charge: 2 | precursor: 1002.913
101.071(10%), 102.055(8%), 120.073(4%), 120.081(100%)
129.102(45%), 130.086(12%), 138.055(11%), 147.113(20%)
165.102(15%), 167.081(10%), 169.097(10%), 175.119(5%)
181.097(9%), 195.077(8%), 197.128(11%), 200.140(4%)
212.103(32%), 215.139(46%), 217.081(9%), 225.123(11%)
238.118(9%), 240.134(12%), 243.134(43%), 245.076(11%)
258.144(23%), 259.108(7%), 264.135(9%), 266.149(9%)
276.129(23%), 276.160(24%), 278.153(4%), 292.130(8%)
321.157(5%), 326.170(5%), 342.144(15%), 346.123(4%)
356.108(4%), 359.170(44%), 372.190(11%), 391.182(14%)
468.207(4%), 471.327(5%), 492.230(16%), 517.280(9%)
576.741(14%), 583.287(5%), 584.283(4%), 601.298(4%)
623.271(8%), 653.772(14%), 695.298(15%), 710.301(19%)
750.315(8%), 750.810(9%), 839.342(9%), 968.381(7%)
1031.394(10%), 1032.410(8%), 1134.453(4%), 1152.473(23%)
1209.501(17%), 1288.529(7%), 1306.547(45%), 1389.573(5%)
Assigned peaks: y(1) +K (147.113), y(3) +DE (391.182), y(4) +T (492.230), y(5) +M (623.271), y(6) +S (710.301), y(7) +E (839.342), y(8) +E (968.381), y(10) +PS (1152.473), y(10)^2+ (576.741), y(11) +G (1209.501), y(12) +P (1306.547), y(12)^2+ (653.772), b(2) +EL (243.134), y(1)-H2O (129.102), y(1)-NH3 (130.086), y(2)-H2O (258.144), y(10)-H2O (1134.453), y(12)-H2O (1288.529), y(13)-H3PO4 (1389.573), y(13)-H3PO4^2+ (695.298), b(2)-H2O (225.123), b(3)-H2O (372.190), b(5)-H3PO4 (601.298), a(1) (102.055), a(2) (215.139), internal SE (217.081), internal DE (245.076), internal SEE (346.123), internal PGPSE (468.207), immonium Q (101.071), immonium F (120.081)
Leading candidate: ELFQT(ph)PGPSEESMTDEK - 99%
PTMs: phosphorylation on T5; Explained intensity: 62%; Cleavages seen: 11 of 16; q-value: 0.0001; Protein match: Proliferation marker protein Ki-67 (MKI67, P46013); Location: 1107-1123; Protein's organism: Homo sapiens; Observed mass: 2003.811 Da; Order taken from the database: E1-L2, F3-T5, P8-S9, D15-E16

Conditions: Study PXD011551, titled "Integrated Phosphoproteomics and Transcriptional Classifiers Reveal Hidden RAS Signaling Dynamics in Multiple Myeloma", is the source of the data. Origin (species): Homo sapiens. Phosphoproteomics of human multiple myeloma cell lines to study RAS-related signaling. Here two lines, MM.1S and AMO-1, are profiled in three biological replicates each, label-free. Proteolysis was carried out with trypsin. Measured on Q Exactive Plus (HCD).